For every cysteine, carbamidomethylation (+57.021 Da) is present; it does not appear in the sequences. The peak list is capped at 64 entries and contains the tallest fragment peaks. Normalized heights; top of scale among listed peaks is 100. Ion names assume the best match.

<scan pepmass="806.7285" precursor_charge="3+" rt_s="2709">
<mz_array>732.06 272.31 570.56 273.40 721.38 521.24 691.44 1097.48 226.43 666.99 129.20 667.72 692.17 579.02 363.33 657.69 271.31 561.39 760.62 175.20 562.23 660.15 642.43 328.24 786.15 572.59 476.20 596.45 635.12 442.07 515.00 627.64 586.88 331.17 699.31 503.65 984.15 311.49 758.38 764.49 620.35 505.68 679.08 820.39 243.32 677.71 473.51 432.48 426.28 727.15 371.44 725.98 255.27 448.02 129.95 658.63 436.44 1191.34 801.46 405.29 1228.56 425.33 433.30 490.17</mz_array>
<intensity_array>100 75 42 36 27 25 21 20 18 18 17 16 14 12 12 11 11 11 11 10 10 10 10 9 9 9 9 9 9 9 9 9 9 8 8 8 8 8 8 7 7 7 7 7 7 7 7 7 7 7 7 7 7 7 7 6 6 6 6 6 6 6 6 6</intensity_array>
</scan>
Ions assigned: 129.20 = a1 or y1-H2O; 243.32 = a2; 271.31 = b2; 363.33 = y3; 515.00 = b8^2; 521.24 = y5; 570.56 = b4; 586.88 = y11-H2O^2; 620.35 = y6; 657.69 = b5; 679.08 = b11^2; 721.38 = y7; 727.15 = b12-H2O^2; 820.39 = y8; 984.15 = b17-H2O^2; 1228.56 = b10
Top hit: RNWISENQEAQNQVTVSASEK (confidence 99%)
Modifications: none | Mass error: +2.7 ppm | Matched intensity: 25% | Bonds covered: 11 of 20 | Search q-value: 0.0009 | Protein's organism: Mus musculus | Neutral mass: 2417.164 Da | Residues the ladder does not order: R1-N2, W3-I4, E6-Q8, E9-A10, N12-Q13, S17-A18, S19-K21

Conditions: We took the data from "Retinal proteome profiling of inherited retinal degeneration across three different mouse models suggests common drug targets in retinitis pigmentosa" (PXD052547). Material from Mus musculus was analysed. Sample details: material: retina; genotype: RhoP23H/WT heterozygous; health: retinitis pigmentosa model (autosomal dominant). Digestion: trypsin. Spectra were recorded on Orbitrap Fusion Lumos using HCD fragmentation. Expect fragment mass errors of up to 0.5 m/z.